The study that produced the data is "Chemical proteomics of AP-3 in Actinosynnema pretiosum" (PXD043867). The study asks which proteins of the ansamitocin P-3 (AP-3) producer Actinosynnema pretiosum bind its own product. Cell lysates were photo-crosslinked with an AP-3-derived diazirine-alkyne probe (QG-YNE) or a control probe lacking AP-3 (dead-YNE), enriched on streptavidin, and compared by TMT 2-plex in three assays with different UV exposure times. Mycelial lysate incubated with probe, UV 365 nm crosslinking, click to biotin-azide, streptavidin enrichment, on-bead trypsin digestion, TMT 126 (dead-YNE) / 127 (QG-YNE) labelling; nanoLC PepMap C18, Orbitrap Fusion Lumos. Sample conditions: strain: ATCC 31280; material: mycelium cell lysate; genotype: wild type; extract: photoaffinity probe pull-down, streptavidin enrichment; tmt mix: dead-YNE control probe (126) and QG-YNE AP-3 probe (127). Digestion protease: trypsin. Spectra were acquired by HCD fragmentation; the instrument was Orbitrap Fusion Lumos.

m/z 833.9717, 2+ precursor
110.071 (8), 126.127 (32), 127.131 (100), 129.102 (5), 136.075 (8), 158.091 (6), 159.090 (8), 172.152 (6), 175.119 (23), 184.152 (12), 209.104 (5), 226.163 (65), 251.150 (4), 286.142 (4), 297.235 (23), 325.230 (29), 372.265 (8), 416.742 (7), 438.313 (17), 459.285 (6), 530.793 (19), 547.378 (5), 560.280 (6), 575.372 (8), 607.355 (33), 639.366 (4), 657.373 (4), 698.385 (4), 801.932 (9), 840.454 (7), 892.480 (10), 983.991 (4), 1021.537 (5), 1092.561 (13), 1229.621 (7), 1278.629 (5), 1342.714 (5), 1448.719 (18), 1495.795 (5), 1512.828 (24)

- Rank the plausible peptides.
  PKVLHAEGLDAYVVR - almost certain, 99%

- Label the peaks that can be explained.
  y1 175.119
y5 607.355
y8 892.480
y9 1021.537
y10 1092.561
y11 1229.621
y12 1342.714
b4 438.313
b5 575.372
b8 2+ 416.742
b10 2+ 530.793
y1-NH3 158.091
GLD internal 286.142
imm(H) 110.071
imm(Y) 136.075